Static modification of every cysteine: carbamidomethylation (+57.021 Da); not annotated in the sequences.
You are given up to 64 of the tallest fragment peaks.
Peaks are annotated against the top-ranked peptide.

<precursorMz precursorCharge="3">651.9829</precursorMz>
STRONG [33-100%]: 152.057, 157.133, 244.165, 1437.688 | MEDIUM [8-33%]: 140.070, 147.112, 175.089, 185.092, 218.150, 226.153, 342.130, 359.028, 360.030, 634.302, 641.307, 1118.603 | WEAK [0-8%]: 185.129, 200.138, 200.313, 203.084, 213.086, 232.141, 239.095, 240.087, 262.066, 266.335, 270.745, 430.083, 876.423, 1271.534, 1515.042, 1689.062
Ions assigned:
y1 +K: 147.112
y2 +A: 218.150
y12++: 641.307
y14 +GV: 1437.688
y17++ +SNL: 876.423
b2 +AM: 203.084
y2-H2O: 200.138
a2: 175.089
Sequence: AMSNLGVSFGSADREVDAK (prob. 90%)
Mods: none; Error: +0.3 ppm; Intensity explained: 28%; Cleavages seen: 5 of 18; Protein match: Guanine nucleotide-binding protein G(o) subunit alpha (goa-1, P51875); Protein positions: 87-105; Taxon: Caenorhabditis elegans

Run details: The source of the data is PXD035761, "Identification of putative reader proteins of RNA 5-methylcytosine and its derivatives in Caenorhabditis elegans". The sample is from Caenorhabditis elegans. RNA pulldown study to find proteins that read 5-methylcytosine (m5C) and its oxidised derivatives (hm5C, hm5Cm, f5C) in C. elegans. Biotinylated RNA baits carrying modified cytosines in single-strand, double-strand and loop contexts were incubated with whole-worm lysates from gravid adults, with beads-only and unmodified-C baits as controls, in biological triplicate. Sample details: material: whole worm lysate, RNA bait pulldown; time: gravid adult; medium: NGM plates with E. coli HB101. Proteins were subjected to digestion with trypsin. The instrument in this experiment was Q Exactive. Charge deconvolution was applied to those fragments whose charge was readable.